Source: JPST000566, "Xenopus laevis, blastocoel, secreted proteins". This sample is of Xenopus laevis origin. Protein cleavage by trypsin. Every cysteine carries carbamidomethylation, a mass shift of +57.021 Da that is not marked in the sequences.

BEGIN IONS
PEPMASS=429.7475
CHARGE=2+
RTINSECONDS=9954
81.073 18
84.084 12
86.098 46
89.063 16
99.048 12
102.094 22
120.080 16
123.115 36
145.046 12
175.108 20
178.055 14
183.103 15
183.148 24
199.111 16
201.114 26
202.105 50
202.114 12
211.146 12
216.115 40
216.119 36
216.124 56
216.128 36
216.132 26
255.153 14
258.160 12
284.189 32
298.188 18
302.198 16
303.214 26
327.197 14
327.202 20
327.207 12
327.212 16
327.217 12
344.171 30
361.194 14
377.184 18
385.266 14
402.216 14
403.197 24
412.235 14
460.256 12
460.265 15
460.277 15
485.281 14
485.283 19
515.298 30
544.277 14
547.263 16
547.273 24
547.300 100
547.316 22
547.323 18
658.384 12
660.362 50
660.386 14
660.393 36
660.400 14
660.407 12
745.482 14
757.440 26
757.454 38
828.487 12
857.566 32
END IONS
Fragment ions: 86.098 [imm. L/I], 199.111 [b2], 344.171 [y2-NH3], 361.194 [y2], 460.265 [y3], 547.300 [y4], 660.386 [y5], 757.440 [y6]
Proposed sequence: TPLSVWR
Probability correct: 99%
Monoisotopic mass: 857.4759 Da | Precursor error: +5.2 ppm | Matched intensity: 18% | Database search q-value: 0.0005 | Observed mass: 857.480 Da | Residues the ladder does not order: W6-R7